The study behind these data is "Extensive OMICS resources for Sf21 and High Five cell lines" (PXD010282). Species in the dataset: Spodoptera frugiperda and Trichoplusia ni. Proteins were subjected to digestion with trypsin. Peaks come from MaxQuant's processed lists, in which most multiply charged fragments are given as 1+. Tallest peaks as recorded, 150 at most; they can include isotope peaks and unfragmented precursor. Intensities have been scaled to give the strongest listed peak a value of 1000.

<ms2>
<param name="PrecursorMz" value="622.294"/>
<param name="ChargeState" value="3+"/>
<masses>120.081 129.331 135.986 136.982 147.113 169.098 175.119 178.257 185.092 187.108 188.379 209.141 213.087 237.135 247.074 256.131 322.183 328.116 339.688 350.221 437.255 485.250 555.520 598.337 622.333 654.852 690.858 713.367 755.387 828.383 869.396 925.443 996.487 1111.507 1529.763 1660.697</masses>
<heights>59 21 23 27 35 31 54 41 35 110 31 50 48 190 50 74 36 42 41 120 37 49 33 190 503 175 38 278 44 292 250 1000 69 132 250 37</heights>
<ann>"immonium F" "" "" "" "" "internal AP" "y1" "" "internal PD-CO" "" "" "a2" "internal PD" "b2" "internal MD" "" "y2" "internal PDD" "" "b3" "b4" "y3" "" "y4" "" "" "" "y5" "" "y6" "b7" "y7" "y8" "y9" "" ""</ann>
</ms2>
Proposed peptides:
#1 HVISWMDAPDDLYFR, probability 0.99
Elemental formula: C86H121N21O24S
Matched intensity: 67%
Backbone bonds with an ion: 12 of 14
Observed mass: 1863.860 Da